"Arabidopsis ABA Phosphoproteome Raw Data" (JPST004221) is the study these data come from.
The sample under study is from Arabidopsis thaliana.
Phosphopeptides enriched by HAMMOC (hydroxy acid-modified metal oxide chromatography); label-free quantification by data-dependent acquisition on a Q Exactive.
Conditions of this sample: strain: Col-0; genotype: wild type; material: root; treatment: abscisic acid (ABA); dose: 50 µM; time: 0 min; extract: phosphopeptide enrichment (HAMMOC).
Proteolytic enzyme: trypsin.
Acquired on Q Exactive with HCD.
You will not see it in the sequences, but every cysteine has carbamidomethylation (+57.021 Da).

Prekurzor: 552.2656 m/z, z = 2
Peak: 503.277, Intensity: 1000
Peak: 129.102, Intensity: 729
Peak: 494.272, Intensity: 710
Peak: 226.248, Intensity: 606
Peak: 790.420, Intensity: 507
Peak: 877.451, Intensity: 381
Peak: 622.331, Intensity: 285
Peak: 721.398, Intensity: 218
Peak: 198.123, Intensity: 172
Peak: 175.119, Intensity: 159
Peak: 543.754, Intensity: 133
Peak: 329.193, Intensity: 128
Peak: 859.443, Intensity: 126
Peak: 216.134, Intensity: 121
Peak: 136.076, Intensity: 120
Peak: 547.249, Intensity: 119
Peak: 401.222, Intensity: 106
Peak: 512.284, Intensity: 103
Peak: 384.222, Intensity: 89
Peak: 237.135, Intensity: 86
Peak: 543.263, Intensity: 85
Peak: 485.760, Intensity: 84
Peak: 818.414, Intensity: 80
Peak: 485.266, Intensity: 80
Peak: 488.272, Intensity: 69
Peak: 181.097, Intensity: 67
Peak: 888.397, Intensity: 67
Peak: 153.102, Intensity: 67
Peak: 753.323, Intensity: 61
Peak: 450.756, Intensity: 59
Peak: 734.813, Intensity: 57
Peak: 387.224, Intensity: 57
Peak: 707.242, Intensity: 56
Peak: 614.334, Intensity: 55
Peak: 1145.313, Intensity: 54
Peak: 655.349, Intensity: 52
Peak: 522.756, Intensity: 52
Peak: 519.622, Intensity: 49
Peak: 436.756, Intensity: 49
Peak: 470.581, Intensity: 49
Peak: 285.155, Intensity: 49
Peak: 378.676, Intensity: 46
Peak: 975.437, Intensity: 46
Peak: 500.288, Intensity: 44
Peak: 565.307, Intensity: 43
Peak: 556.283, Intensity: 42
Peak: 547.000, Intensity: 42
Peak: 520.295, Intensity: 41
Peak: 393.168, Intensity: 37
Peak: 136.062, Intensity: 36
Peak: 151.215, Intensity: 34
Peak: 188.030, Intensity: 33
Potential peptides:
1. KSS(+79.97)VGNLYR [almost certain, 99%]
Error: -0.5 ppm
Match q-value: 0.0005
Neutral mass: 1102.517 Da
Order not fixed by the main ion series: N6-Y8
Fragment annotation:
imm Y: 136.08
y1+: 175.12
b2-H2O+: 198.12
b2+: 216.13
b3-H3PO4+: 285.16
b4-H3PO4+: 384.22
prec-H3PO4++: 503.28
prec-H2O++: 543.26
prec-NH3++: 543.75
y4+: 565.31
y5+: 622.33
y6+: 721.40
y7-H3PO4+: 790.42
y8-H3PO4+: 877.45
y7+: 888.40
y8+: 975.44